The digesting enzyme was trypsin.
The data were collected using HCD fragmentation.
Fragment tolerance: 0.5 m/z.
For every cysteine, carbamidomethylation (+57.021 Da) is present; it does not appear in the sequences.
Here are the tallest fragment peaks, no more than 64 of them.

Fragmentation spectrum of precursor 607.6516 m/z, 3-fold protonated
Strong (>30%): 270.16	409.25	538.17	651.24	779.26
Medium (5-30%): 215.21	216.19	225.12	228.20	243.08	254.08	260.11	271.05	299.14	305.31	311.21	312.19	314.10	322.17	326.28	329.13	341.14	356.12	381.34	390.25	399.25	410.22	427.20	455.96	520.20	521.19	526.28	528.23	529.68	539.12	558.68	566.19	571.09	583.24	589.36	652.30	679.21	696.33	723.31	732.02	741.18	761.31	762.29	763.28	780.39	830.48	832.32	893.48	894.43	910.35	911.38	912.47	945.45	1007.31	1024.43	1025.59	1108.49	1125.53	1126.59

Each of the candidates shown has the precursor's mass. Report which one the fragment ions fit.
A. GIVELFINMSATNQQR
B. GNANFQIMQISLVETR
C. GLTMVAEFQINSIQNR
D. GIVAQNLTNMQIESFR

The peptide is GIVAQNLTNMQIESFR (D).

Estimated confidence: 99%
Marked peaks: b3 270.16; y2 322.17; y5^2 326.28; b4 341.14; b8^2 399.25; y3 409.25; y3 13C 410.22; y4-H2O 520.20; y4 538.17; y4 13C 539.12; b6-NH3 566.19; b6 583.24; y5 651.24; y5 13C 652.30; b7-NH3 679.21; b7 696.33; y6-H2O 761.31; y6-NH3 762.29; y6-NH3 13C 763.28; y6 779.26; y6 13C 780.39; b9-NH3 894.43; y7 910.35; y8 1024.43; y8 13C 1025.59; y9 1125.53; y9 13C 1126.59